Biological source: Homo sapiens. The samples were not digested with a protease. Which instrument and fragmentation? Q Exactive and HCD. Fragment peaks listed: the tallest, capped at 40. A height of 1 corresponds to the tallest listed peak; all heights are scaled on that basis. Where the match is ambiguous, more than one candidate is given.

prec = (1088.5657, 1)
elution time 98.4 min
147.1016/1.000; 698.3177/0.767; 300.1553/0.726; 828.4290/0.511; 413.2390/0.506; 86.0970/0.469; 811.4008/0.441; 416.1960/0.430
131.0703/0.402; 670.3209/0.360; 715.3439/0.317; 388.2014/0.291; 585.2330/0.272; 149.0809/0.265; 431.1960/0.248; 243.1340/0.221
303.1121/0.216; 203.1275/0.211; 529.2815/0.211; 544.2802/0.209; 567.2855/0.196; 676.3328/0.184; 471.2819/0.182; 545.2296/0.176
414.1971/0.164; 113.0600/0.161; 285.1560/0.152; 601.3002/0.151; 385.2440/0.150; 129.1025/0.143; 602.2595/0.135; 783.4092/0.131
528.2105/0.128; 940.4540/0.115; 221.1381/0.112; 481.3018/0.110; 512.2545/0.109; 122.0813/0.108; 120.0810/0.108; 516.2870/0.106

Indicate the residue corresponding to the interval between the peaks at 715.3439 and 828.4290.
The distance between the peaks is 113.0851, which fits the residue mass of leucine or isoleucine (L/I), 113.0841.

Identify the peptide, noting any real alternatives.
GEIIMGNIEL
Certainty: 0.99

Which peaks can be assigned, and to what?
698.3177 = b7-NH3 | 300.1553 = b3 | 828.4290 = b8 | 413.2390 = b4 | 86.0970 = imm L/I | 811.4008 = b8-NH3 | 416.1960 = int. IMGN | 715.3439 = b7 | 243.1340 = y2-H2O | 303.1121 = int. MGN | 544.2802 = b5 | 676.3328 = y6 | 414.1971 = int. GNIE | 285.1560 = int. GNI | 601.3002 = b6 | 385.2440 = a4 | 516.2870 = a5